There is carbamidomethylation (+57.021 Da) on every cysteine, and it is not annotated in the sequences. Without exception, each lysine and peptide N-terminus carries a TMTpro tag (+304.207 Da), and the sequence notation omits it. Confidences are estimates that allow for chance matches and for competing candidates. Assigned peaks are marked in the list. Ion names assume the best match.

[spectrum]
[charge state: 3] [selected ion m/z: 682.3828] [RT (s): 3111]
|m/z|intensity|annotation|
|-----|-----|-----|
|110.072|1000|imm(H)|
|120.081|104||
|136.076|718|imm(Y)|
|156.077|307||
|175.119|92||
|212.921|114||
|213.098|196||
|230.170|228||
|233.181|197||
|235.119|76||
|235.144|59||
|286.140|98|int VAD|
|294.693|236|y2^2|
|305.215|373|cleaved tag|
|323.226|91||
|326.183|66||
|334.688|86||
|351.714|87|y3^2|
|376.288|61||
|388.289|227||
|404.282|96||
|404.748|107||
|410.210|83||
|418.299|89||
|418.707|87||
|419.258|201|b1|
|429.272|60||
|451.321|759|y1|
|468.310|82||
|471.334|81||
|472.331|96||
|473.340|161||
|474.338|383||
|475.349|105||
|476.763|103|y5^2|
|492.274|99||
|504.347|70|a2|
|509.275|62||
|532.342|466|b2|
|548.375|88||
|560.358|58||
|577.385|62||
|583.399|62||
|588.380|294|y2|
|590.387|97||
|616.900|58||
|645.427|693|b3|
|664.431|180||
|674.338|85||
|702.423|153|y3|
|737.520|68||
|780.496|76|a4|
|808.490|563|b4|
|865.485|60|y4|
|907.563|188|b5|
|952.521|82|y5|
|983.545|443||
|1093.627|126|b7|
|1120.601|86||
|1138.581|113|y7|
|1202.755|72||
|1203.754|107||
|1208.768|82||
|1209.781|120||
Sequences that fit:
1) NLLYVADSYNHK (99%)
PTMs: only the fixed ones; Molecular formula: C81[13C]14H147N19[15N]4O26; Theoretical neutral mass: 2044.1239 Da; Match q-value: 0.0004; Source protein: NHL repeat-containing protein 2 (NHLRC2, Q8NBF2); Species: Homo sapiens; Measured neutral mass: 2044.127 Da

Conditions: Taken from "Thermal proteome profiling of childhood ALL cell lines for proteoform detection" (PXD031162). Sample source (organism): Homo sapiens. Cells heated 3 min at 8 temperatures (41–63 °C), freeze-thaw lysis, soluble fraction digested with Lys-C/trypsin, TMTpro 16-plex labeled (two cell lines per set), HiRIEF fractionation (pI 3-10), nanoLC C18 on Q Exactive HF, DDA top5 HCD. Sample details: material: cells; health: childhood B cell precursor acute lymphoblastic leukemia; extract: soluble protein after heat treatment; fraction: 55. The sample was digested using trypsin. Instrument = Q Exactive HF; fragmentation = HCD.